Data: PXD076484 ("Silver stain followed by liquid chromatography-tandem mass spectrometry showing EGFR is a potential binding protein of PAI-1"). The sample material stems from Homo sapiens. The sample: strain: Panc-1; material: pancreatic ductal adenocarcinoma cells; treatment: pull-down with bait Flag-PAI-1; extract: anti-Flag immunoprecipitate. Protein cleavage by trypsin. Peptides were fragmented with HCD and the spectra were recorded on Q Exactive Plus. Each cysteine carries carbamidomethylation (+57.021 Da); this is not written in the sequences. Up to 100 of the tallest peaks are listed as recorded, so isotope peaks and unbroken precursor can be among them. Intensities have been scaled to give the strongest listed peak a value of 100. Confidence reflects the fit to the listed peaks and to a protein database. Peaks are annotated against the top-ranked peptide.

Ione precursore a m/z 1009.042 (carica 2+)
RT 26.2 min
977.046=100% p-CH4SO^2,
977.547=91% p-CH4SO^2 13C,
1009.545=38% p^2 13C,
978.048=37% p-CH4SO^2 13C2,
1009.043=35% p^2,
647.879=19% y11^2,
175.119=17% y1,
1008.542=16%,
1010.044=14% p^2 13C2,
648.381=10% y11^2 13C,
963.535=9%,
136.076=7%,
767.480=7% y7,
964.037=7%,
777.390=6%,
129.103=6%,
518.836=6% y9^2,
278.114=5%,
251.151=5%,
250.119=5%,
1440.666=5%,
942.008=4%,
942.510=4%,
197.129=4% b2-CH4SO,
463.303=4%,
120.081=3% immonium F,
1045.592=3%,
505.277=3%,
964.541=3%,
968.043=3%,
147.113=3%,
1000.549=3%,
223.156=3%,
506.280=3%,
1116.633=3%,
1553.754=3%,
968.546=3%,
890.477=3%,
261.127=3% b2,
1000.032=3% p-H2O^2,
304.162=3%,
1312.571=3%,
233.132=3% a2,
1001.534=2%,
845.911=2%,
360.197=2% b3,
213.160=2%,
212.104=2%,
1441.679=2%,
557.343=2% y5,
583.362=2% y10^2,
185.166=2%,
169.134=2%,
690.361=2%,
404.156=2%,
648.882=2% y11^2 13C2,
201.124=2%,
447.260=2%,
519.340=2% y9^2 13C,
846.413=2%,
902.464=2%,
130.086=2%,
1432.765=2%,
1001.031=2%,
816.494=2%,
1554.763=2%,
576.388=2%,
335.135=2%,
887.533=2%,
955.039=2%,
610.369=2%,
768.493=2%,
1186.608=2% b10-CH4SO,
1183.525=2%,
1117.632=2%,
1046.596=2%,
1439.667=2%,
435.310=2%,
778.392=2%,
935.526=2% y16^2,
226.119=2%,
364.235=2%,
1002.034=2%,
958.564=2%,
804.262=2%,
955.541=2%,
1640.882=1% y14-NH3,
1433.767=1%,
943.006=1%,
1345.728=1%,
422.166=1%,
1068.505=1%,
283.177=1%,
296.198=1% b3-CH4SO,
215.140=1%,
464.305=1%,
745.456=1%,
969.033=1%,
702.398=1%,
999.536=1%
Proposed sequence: M(+15.99)LVTFDEELRPLPVSVR
How sure: high, 99%
Alternatives: none found
Theoretical neutral mass: 2016.0714 Da
Backbone bonds with an ion: 9 of 16
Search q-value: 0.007
Species: Homo sapiens
Stretches of unproven order: T4-D6, L9-R10, P11-L12, P13-V16